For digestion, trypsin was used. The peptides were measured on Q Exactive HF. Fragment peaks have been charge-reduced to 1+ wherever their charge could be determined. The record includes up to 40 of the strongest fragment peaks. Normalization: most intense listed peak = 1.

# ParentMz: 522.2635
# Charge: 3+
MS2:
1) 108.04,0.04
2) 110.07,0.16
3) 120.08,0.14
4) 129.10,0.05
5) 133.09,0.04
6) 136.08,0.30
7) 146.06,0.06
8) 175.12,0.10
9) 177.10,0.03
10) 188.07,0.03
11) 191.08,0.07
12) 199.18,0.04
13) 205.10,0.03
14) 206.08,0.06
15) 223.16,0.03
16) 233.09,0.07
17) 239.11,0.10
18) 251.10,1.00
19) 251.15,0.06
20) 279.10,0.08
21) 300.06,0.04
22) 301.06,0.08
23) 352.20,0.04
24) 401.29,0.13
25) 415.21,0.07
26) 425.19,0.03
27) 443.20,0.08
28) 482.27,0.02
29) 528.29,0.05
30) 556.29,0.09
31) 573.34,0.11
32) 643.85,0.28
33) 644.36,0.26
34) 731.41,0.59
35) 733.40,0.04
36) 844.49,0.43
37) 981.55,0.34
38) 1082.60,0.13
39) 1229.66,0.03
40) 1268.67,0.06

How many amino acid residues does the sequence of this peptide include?
14 residues.

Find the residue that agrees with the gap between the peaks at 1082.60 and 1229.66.
The spacing of 147.06 matches phenylalanine (F), whose residue mass is 147.07.

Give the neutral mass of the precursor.
The neutral mass is 1563.769 Da, from (m/z − 1.00728) × 3.

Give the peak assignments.
175.12,y1
401.29,y3
573.34,y5
731.41,y7
844.49,y8
981.55,y9
1082.60,y10
1229.66,y11
643.85,y12²⁺
279.10,b2
482.27,y9-H2O²⁺
1268.67,y12-H2O
251.10,a2
177.10,GF-CO internal
205.10,GF internal
239.11,TH internal
352.20,THL internal
443.20,GFTH internal
110.07,imm H
120.08,imm F
136.08,imm Y

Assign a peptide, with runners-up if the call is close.
DYGFTHLSAGDLLR
Reliability: confident, 99%
Competing matches: none

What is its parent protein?
Uridylate kinase (SMACR_00632, A0A8S8ZXP7), residues 159 to 172.

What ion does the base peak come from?
Assignment for m/z 251.10: a2, i.e. the first 2 residues (DY), charge 1+, minus CO.